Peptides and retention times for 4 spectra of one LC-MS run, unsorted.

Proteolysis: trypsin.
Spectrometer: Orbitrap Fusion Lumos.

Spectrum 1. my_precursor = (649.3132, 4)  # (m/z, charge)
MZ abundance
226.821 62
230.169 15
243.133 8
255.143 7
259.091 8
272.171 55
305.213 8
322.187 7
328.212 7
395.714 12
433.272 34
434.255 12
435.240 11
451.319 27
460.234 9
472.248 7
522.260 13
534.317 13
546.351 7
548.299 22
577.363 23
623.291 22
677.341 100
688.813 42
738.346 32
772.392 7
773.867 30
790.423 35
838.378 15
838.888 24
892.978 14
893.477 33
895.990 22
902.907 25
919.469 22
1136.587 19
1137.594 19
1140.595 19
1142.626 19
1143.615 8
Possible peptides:
- [+304.2071]-ENELEEAVMSDRDTGAAAEPR, probability 0.99
Peak labels:
ion	m/z
int(EL)	243.133
y2-NH3	255.143
int(EE)	259.091
y2	272.171
cleaved tag	305.213
b1	434.255
y4	472.248
y10 2+	522.260
b2	548.299
y12 2+	623.291
b3	677.341
y13 2+	688.813
y14 2+	738.346
y8	772.392
y15 2+	773.867
b4	790.423
y16 2+	838.378
y17 2+	902.907
b5	919.469
Eluted at 61.2 min

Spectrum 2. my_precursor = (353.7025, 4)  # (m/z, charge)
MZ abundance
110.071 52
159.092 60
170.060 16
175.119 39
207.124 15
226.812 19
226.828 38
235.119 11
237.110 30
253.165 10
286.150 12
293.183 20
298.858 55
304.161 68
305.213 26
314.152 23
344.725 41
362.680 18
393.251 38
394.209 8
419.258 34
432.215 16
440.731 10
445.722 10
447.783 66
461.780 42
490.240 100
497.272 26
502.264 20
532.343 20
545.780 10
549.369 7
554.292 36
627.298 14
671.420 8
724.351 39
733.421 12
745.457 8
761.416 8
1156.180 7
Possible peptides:
- [+304.2071]-NLRPHWER, probability 0.99
Peak labels:
ion	m/z
Imm-H	110.071
Imm-W	159.092
y1	175.119
int(PH-CO)	207.124
int(PH)	235.119
y3-NH3 2+	237.110
y2-H2O	286.150
y2	304.161
cleaved tag	305.213
y4 2+	314.152
b3 2+	344.725
y5 2+	362.680
b4 2+	393.251
b1	419.258
y6-NH3 2+	432.215
y6 2+	440.731
b5 2+	461.780
y3	490.240
y7 2+	497.272
b2	532.343
y4	627.298
b3-NH3	671.420
y5	724.351
Eluted at 38.6 min

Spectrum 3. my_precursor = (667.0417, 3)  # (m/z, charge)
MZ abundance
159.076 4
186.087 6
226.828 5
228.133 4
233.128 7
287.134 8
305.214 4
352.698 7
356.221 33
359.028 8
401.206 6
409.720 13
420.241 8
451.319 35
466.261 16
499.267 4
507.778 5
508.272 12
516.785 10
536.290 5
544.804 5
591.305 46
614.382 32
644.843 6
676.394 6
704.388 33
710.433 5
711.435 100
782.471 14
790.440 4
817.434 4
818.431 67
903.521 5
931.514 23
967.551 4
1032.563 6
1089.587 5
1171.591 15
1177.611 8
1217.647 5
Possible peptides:
- [+304.2071]-DGNLNLTGQAPYK[+304.2071], probability 0.99
Peak labels:
ion	m/z
int(TG)	159.076
int(GQ)	186.087
int(NL)	228.133
int(TGQ)	287.134
cleaved tag	305.214
y3 2+	356.221
b1	420.241
y1	451.319
b3	591.305
y2	614.382
a4	676.394
b4	704.388
y3	711.435
y4	782.471
y12 2+	790.440
b5	818.431
a6	903.521
b6	931.514
y6	967.551
b7	1032.563
b8	1089.587
b9	1217.647
Eluted at 61.1 min

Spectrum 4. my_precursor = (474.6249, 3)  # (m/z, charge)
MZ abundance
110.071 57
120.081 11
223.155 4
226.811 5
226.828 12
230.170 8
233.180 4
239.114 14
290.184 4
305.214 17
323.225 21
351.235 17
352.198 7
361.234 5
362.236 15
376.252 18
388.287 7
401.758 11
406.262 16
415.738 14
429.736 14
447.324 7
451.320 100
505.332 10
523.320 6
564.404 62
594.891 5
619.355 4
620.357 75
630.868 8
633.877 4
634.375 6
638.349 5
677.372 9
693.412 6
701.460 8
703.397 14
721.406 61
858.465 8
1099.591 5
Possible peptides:
- [+304.2071]-TVDTHIK[+304.2071], probability 0.98
Peak labels:
ion	m/z
Imm-H	110.071
int(TH)	239.114
cleaved tag	305.214
y3 2+	351.235
int(THI)	352.198
y4 2+	401.758
b1	406.262
b5 2+	429.736
y1	451.320
b2	505.332
y2	564.404
b3	620.357
a4	693.412
y3	701.460
b4-H2O	703.397
b4	721.406
b5	858.465
Eluted at 43.5 min